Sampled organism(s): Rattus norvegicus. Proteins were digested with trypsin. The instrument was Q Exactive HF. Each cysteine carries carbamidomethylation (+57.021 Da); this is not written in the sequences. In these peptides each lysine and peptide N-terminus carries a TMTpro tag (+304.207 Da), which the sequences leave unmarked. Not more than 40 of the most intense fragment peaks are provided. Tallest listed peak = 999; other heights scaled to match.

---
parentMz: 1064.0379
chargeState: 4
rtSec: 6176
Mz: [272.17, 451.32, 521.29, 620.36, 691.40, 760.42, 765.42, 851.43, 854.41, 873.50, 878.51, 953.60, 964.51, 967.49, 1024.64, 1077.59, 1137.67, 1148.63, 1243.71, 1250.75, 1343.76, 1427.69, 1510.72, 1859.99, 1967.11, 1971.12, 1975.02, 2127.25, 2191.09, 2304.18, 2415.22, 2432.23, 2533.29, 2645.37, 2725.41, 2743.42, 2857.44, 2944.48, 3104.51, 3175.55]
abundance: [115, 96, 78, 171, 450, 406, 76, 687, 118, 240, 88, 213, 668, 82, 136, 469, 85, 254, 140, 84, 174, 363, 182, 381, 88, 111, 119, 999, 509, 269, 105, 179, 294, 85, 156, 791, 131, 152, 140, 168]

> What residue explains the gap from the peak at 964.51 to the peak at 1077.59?
The gap equals 113.08 and corresponds to leucine or isoleucine (L/I), which has a residue mass of 113.08.

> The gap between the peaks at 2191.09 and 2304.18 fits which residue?
Gap 113.09: leucine or isoleucine (L/I), residue mass 113.08.

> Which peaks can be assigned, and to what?
* 272.17 = y2 +PR
* 854.41 = y7
* 967.49 = y8 +L
* 1427.69 = y12
* 1859.99 = y13 +K
* 1975.02 = y14 +D
* 2191.09 = y16 +SE
* 2304.18 = y17 +I
* 2432.23 = y18 +Q
* 2533.29 = y19 +T
* 2743.42 = y21 +PL
* 521.29 = b2 +SE
* 620.36 = b3 +V
* 691.40 = b4 +A
* 851.43 = b5 +C
* 964.51 = b6 +L
* 1077.59 = b7 +L
* 1148.63 = b8 +A
* 1510.72 = b11 +CSD
* 2415.22 = y18-17
* 2725.41 = y21-18

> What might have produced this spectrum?
SEVACLLACSDPLTQISEDKPYAELWMGAHPR
Estimated probability: 0.99